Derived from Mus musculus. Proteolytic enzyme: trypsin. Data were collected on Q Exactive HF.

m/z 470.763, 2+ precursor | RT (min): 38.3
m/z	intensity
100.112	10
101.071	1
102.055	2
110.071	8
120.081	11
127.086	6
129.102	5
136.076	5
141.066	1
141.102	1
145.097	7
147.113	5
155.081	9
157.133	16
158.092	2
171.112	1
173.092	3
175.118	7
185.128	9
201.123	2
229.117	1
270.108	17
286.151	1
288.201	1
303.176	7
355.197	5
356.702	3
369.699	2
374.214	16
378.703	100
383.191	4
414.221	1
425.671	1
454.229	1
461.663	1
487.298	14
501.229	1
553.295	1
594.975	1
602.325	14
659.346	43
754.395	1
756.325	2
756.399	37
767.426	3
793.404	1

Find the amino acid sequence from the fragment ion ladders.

The neutral mass is 939.511 Da for the 2+ precursor at m/z 470.763.

y ions read from the C-terminal end; the starting point is water plus a proton (19.018):
y1 175.118: +156.100 = R
y? 303.176: +128.058 = tentatively Q, or A + G, order unknown
y? 374.214: +71.038 = A
y? 487.298: +113.084 = L/I
y? 602.325: +115.027 = D
y? 659.346: +57.021 = G
y? 756.399: +97.053 = P
Last y -> MH+ (whole peptide): 184.12 = tentatively A + L/I, order unknown

b series (read from the N-terminus; start 1.007, a proton):
b2 185.128: +184.121 = tentatively A + L/I, order unknown
b? 454.229: +269.101 = a gap, left open

Together the steps give <184.121>PGDLA<128.058>R, with each open stretch written as its mass. Read L as L or I.

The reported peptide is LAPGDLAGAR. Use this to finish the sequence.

184.121 Da is LA, whose residues add up to 184.121.
128.058 Da is GA, whose residues add up to 128.059.
Peptide mass: 939.514 Da (calculated).

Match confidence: 99%
Peaks accounted for: y1 at 175.118 | y3 at 303.176 | y4 at 374.214 | y5 at 487.298 | y6 at 602.325 | y7 at 659.346 | y8 at 756.399 | y8++ at 378.703 | y9++ at 414.221 | b2 at 185.128 | b5 at 454.229 | y1-NH3 at 158.092 | y3-NH3 at 286.151 | y8-H2O++ at 369.699 | a2 at 157.133 | int(PG-CO) at 127.086 | int(PG) at 155.081 | int(DL-CO) at 201.123 | int(DL) at 229.117 | int(PGD) at 270.108 | int(PGDL) at 383.191